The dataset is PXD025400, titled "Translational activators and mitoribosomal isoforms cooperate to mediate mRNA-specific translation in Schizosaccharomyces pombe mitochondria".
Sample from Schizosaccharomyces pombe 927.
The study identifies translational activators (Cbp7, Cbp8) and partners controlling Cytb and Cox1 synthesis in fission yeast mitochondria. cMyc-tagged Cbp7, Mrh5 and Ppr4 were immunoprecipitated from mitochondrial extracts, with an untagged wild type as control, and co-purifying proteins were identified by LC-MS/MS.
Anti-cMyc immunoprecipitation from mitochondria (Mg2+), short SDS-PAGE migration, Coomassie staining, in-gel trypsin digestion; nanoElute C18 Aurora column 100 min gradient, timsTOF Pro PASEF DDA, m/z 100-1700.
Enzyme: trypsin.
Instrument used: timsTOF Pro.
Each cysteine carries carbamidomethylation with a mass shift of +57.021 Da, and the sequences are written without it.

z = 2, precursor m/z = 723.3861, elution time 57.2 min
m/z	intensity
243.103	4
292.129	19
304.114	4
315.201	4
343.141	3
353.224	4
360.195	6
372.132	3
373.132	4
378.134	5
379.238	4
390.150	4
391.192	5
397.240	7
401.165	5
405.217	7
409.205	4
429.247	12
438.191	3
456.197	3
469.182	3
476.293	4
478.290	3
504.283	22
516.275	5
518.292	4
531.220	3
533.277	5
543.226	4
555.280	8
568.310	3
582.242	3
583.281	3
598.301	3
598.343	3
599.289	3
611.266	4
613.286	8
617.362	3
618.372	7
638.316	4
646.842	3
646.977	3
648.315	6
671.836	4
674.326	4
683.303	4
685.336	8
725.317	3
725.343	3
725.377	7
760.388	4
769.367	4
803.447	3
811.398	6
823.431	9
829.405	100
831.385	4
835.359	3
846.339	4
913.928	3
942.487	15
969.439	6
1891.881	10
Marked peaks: 304.114 internal TDS; 401.165 internal PTDS; 429.247 y4+; 504.283 b4+; 516.275 y5+; 613.286 y6-H2O+; 617.362 b5+; 811.398 y8-H2O+; 829.405 y8+; 942.487 y9+
Peptide: IVYQIPTDSPQGK
Reliability: fairly high
Modifications: none; Molecular formula: C65H104N16O21; Monoisotopic mass: 1444.7562 Da; Precursor mass error: +1.0 ppm; Backbone bonds with an ion: 4 of 12; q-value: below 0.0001; Protein's organism: Schizosaccharomyces pombe; Order not shown by the fragments: I1-Q4, P6-D8, P10-K13